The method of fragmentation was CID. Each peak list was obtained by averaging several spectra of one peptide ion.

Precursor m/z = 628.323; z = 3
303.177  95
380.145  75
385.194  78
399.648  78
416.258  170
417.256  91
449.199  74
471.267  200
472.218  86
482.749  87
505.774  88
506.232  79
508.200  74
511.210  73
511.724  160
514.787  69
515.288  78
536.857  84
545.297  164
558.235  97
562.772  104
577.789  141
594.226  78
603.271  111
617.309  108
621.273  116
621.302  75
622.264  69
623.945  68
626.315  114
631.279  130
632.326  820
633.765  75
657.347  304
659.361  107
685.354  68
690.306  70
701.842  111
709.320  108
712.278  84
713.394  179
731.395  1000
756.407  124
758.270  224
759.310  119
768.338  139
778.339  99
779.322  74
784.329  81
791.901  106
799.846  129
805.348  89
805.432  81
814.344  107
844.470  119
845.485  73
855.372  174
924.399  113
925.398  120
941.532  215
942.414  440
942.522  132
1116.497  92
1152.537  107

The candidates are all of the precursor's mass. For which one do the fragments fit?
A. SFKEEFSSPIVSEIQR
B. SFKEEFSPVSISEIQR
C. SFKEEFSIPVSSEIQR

SFKEEFSSPIVSEIQR, candidate A. The number of matched b and y ions is 15 for A, 9 for B and 9 for C.

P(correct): 0.99
What each peak is: [(731.395, "y6"), (632.326, "y5"), (942.414, "b8"), (941.532, "y8"), (471.267, "y8^2+"), (713.394, "y6-18"), (855.372, "b7"), (416.258, "y3"), (545.297, "y4"), (511.724, "b9-17^2+"), (768.338, "b6"), (942.522, "y8 iso1"), (925.398, "b8-17"), (844.470, "y7"), (626.315, "b11^2+"), (924.399, "b8-18"), (603.271, "b5-18"), (617.309, "b11-18^2+"), (1152.537, "b10"), (303.177, "y2"), (417.256, "y3 iso1"), (505.774, "y9-18^2+"), (515.288, "y9^2+ iso1"), (621.302, "b5"), (511.210, "b9-18^2+"), (845.485, "y7 iso1"), (514.787, "y9^2+")]